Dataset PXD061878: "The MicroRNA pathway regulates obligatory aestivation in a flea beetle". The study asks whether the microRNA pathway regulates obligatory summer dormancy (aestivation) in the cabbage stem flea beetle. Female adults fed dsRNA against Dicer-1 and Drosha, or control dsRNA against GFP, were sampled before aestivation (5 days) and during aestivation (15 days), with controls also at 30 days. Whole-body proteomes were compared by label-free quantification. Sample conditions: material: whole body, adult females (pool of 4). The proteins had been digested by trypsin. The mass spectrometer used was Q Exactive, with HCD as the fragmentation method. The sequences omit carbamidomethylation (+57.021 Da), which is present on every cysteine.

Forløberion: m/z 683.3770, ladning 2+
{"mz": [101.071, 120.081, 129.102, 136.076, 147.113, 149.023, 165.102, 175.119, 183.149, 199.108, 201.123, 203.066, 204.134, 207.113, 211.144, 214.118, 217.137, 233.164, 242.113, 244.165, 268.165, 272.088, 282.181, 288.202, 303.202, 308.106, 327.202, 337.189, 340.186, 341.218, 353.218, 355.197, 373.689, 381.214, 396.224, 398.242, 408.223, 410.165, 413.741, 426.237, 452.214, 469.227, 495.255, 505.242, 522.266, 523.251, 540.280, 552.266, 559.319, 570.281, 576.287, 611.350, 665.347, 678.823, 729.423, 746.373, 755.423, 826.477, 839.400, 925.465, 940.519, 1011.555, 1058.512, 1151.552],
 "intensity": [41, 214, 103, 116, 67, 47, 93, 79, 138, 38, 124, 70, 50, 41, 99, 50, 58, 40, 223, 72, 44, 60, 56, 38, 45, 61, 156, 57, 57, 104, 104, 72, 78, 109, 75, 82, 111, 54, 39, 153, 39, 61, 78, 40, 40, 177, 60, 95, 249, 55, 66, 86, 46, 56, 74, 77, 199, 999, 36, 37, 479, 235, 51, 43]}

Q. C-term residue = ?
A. R, arginine.

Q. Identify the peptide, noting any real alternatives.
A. SGPLANPGLPVTSR, 99%

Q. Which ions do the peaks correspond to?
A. 175.119 is y1 | 559.319 is y5 | 729.423 is y7 | 826.477 is y8 | 413.741 is y8 2+ | 940.519 is y9 | 1011.555 is y10 | 611.350 is y12 2+ | 242.113 is b3 | 355.197 is b4 | 426.237 is b5 | 540.280 is b6 | 337.189 is b4-H2O | 408.223 is b5-H2O | 522.266 is b6-H2O | 523.251 is b6-NH3 | 214.118 is a3 | 327.202 is a4 | 398.242 is a5 | 183.149 is int PL-CO | 201.123 is int VT | 211.144 is int PL | 268.165 is int GPL | 282.181 is int PLA | 396.224 is int PLAN

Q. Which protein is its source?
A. Glucose-methanol-choline oxidoreductase N-terminal domain-containing protein (PSYICH_LOCUS11051, A0A9P0GI01), residues 386 to 399.

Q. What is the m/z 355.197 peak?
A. The identity of the m/z 355.197 peak is b4: the first 4 residues (SGPL), charge 1+.